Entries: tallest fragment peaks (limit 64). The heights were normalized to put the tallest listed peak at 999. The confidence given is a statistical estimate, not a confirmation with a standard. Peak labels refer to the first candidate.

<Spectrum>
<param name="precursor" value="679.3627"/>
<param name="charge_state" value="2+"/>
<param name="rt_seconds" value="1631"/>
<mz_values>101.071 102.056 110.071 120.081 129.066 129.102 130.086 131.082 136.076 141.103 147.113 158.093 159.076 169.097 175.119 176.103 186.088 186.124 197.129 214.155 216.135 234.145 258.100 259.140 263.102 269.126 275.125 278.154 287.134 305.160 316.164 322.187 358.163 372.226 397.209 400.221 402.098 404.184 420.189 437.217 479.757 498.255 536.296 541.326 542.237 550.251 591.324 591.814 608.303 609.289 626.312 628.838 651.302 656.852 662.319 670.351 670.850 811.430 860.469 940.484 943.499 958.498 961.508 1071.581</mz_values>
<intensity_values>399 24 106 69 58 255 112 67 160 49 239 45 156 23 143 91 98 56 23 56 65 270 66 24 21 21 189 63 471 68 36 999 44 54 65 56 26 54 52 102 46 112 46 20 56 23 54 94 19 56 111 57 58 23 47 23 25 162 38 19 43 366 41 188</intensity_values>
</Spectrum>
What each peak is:
147.113  y1 +K
234.145  y2 +S
397.209  y3 +Y
498.255  y4 +T
626.312  y5 +Q
811.430  y6 +K(cam)
958.498  y7 +F
479.757  y7^2+
1071.581  y8 +I
536.296  y8^2+
628.838  y10^2+ +GQ
159.076  b2 +TG
287.134  b3 +Q
400.221  b4 +I
860.469  b7 +FK(cam)Q
961.508  b8 +T
129.102  y1-H2O
130.086  y1-NH3
216.135  y2-H2O
608.303  y5-H2O
609.289  y5-NH3
940.484  y7-H2O
591.324  y9-H2O^2+
591.814  y9-NH3^2+
269.126  b3-H2O
943.499  b8-H2O
131.082  a2
259.140  a3
372.226  a4
670.351  prec-H2O^2+
670.850  prec-NH3^2+
158.093  internal GQ-CO
186.088  internal GQ
101.071  immonium Q
120.081  immonium F
136.076  immonium Y
Peptide candidates:
1. TGQIFK(cam)QTYSK | 0.90
Modifications: carbamidomethylation on K6 | Formula: C61H96N16O19 | Calculated monoisotopic mass: 1356.7038 Da | Share of listed intensity explained: 62% | Bonds covered: 10 of 10 | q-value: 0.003 | Protein: Somatotropin (GH1, P01241) | Location: 161-171 | Organism: Homo sapiens

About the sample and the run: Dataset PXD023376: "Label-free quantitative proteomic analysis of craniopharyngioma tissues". The sample material stems from Homo sapiens. Frozen tumor tissue digested with trypsin; label-free nanoLC-MS/MS on Ultimate 3000 RSLC with EASY-Spray C18 50 cm column coupled to Q Exactive Plus, data-dependent top-15 HCD acquisition. Experimental condition: material: tumor tissue; clinical group: adamantinomatous craniopharyngioma. Protease used: trypsin. Setup: Q Exactive Plus, HCD.